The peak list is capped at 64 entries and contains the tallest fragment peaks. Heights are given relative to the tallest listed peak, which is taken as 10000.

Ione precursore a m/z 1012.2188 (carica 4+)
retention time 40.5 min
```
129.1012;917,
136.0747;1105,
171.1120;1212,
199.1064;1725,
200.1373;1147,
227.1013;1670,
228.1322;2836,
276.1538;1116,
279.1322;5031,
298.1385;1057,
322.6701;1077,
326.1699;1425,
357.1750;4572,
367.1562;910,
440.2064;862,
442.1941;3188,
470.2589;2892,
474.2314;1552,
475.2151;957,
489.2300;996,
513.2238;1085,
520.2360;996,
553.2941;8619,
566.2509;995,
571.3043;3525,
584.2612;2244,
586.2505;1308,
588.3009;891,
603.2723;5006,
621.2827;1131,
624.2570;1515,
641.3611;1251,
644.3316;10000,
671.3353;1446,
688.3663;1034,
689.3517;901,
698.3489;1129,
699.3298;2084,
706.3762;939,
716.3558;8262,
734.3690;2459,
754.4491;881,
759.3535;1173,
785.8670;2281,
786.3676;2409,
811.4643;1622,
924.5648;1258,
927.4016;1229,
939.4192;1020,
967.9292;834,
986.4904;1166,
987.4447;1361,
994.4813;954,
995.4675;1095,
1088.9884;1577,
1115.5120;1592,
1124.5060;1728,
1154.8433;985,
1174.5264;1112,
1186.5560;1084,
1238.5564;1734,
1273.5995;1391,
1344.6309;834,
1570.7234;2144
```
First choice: TPEGQAPEEIIMDQHEEIEAVEPEASAEQVDPRDEK, good, 90%
PTMs: none
Elemental formula: C169H265N45O68S
Precursor mass error: +1.9 ppm
Intensity explained: 40%
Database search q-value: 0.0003
Observed mass: 4044.846 Da
Order not shown by the fragments: T1-P2, E3-Q5, P7-E9, I10-E17, I18-E19, V21-E22, P23-E24, Q29-V30, P32-D34, E35-K36
Peak identities:
y2	276.1538
y5	644.3316
y5^2	322.6701
y6	759.3535
y8	986.4904
y9	1115.5120
y10	1186.5560
y11	1273.5995
y12	1344.6309
y14	1570.7234
y14^2	785.8670
y30^3	1154.8433
b2	199.1064
b5	513.2238
b6	584.2612
b9	939.4192
b17^2	967.9292
b19^2	1088.9884
b20^2	1124.5060
b22^2	1238.5564
y1-H2O	129.1012
b4-H2O	367.1562
b6-H2O	566.2509
a2	171.1120
int. APE	298.1385
int. VEP	326.1699
int. EQV	357.1750
y14^2 iso1	786.3676

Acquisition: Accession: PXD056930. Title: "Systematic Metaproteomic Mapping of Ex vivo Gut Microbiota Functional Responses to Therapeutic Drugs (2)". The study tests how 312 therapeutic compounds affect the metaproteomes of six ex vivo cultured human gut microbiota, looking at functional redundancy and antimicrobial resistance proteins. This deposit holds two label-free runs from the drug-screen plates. Conditions of this sample: organism: human gut metagenome; material: feces (ex vivo cultured gut microbiota). The sample was digested using trypsin. Acquisition details: instrument Orbitrap Exploris 480, fragmentation HCD.